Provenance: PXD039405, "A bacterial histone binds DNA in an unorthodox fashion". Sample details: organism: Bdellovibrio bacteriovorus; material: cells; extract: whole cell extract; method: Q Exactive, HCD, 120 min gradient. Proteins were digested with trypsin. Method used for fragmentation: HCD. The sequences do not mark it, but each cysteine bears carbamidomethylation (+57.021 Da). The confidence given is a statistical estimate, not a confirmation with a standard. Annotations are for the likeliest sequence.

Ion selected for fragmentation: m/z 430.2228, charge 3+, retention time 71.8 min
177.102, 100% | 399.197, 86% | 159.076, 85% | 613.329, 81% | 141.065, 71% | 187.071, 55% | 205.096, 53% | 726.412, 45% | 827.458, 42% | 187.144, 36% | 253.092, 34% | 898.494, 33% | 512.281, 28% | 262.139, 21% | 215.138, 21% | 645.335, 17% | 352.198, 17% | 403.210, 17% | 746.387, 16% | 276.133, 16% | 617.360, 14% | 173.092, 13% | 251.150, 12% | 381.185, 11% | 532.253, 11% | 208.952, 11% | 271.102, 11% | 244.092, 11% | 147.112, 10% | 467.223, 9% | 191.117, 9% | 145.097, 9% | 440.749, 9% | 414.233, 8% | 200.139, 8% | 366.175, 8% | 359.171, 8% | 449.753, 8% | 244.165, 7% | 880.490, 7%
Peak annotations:
  147.112 y1
  262.139 y2
  399.197 y3
  512.281 y4
  613.329 y5
  726.412 y6
  827.458 y7
  414.233 y7^2+
  898.494 y8
  449.753 y8^2+
  187.071 b2
  244.092 b3
  381.185 y3-H2O
  880.490 y8-H2O
  440.749 y8-H2O^2+
  159.076 a2
  145.097 internal AT-CO
  173.092 internal AT
  177.102 internal GF-CO
  187.144 internal TL-CO
  205.096 internal GF
  215.138 internal TL
  251.150 internal IH
  253.092 internal HD
  276.133 internal GFA
  352.198 internal TIH
  366.175 internal IHD
  467.223 internal TIHD
Rank 1: GEGFATLTIHDK (firm, 99%)
Modifications: none
Chemical formula: C57H89N15O19
Bonds covered: 10 of 11
Protein match: Pilus assembly protein (B9G79_17715, A0A1Z3NCW1)
Taxon: Bdellovibrio bacteriovorus
Residues the ladder does not order: G1-E2